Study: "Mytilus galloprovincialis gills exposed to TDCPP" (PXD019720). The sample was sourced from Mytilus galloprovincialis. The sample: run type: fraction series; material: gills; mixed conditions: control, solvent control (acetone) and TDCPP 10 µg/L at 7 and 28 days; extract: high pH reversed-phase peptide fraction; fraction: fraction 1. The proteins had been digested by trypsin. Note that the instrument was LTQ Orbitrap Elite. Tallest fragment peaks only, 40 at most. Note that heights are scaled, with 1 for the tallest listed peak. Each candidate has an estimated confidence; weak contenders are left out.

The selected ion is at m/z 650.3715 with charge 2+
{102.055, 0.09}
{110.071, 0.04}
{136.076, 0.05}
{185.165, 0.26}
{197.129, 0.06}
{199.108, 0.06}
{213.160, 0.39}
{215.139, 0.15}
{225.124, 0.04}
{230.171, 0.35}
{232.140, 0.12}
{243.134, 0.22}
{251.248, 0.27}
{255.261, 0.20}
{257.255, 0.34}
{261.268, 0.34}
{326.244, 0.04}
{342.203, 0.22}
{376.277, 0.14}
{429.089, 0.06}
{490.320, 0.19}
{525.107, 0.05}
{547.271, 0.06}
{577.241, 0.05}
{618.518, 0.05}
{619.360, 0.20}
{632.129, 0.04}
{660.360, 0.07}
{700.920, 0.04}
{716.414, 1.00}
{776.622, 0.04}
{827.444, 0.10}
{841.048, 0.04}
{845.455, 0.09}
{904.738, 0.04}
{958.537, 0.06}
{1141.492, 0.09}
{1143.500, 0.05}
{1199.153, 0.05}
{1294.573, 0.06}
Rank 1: VLELEPENK(tmt) (confidence 0.99)
Formula: C55[13C]4H99N12[15N]O19 | Bonds covered: 7 of 8 | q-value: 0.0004 | Protein match: FK506-binding protein 4/5 (MGAL_10B038088, A0A8B6G5C9) | Location: 40-48 | Precursor neutral mass: 1298.728 Da
Labelled peaks: 376.277 y1+ | 490.320 y2+ | 619.360 y3+ | 716.414 y4+ | 845.455 y5+ | 958.537 y6+ | 213.160 b2+ | 342.203 b3+ | 827.444 y5-H2O+ | 185.165 a2+ | 215.139 int LE-CO | 225.124 int LE-H2O | 243.134 int LE | 102.055 immonium E | 230.171 cleaved tag